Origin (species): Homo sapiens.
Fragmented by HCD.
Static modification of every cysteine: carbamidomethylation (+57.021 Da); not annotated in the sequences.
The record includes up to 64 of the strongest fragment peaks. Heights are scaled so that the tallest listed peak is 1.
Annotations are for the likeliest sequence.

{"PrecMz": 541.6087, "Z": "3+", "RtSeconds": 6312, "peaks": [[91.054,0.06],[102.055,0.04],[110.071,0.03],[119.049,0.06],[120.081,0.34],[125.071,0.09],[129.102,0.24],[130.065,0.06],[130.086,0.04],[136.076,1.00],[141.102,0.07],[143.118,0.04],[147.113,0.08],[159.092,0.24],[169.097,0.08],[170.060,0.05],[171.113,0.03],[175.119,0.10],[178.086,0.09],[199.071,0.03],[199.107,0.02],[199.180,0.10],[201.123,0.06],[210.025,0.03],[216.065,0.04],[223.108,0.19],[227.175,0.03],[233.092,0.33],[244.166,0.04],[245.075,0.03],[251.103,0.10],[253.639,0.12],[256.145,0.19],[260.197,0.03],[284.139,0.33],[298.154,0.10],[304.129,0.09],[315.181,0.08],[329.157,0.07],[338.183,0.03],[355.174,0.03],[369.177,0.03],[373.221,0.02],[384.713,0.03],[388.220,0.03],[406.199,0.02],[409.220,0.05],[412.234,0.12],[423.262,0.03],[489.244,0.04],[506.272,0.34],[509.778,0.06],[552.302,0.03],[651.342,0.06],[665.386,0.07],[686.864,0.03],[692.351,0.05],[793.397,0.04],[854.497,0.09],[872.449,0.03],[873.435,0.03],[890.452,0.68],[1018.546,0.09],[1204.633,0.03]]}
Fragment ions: imm. Y (136.076), y7+ (890.452), y4+ (506.272), int(PW) (284.139), b2-H2O+ (233.092), imm. W (159.092), a2+ (223.108), int(PW-CO) (256.145), y4++ (253.639), int(PWK) (412.234), y1+ (175.119), b2+ (251.103), b3-H2O+ (304.129), y8+ (1018.546), int(AP) (169.097), int(WK) (315.181), int(AP-CO) (141.102), y10++ (651.342), y8++ (509.778), y3+ (409.220), y5+ (692.351), y4-NH3+ (489.244), y6+ (793.397), int(APW) (355.174), y9+ (1204.633), y7-H2O+ (872.449), y2+ (338.183), y11++ (686.864), int(PT-CO) (171.113), int(PT) (199.107)
Peptide: YSAPWKPTWPAYR - 99%
Mods: none
Calculated mass: 1621.8041 Da
Backbone bonds with an ion: 11 of 12
Species: Homo sapiens